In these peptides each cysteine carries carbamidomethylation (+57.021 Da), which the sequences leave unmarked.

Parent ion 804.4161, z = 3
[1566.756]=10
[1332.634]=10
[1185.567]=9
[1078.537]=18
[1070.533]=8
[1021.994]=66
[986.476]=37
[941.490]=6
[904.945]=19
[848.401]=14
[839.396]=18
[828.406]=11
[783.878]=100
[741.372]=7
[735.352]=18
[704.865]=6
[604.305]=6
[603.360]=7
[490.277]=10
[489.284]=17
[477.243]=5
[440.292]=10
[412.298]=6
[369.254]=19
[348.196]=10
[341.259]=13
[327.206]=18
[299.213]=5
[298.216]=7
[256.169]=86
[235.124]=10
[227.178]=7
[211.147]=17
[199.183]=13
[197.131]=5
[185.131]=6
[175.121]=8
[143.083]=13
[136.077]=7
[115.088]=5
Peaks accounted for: y13++ (783.878) | b3 (256.169) | y17++ (1021.994) | y16++ (986.476) | b4 (369.254) | y15++ (904.945) | y14-H2O++ (839.396) | y18++ (1078.537) | y12++ (735.352) | y4 (489.284) | y14++ (848.401) | a4 (341.259) | internal-LI-CO (199.183) | b2 (143.083) | y7 (828.406) | internal-IAY (348.196) | y13 (1566.756) | y11 (1332.634) | internal-PH (235.124) | b5 (440.292) | y10 (1185.567) | y9 (1070.533) | y1 (175.121) | internal-ALI (298.216) | y6 (741.372) | imm Y (136.077) | internal-LI (227.178) | b6 (603.360) | internal-AL (185.131) | a5 (412.298) | y8 (941.490) | a2 (115.088) | internal-AYLE (477.243)
Call: AALIAYLEPHFDELSHDSQVR 99%
PTMs: none
Formula: C108H163N29O34
Error: +14.4 ppm
Share of listed intensity explained: 90%
Backbone bonds with an ion: 16 of 20
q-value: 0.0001
Protein match: Histidine--tRNA ligase (hisS, A0AAW9JWI3)
Species: Carnobacterium maltaromaticum
Measured neutral mass: 2410.226 Da
Order taken from the database: H16-D17, S18-V20

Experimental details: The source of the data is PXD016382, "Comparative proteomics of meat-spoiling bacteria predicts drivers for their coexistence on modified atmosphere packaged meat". Experimental condition: material: bacterial cells; medium: meat simulation medium; time: exponential growth phase. Proteins were subjected to digestion with trypsin. These are HCD spectra acquired on Q Exactive HF-X.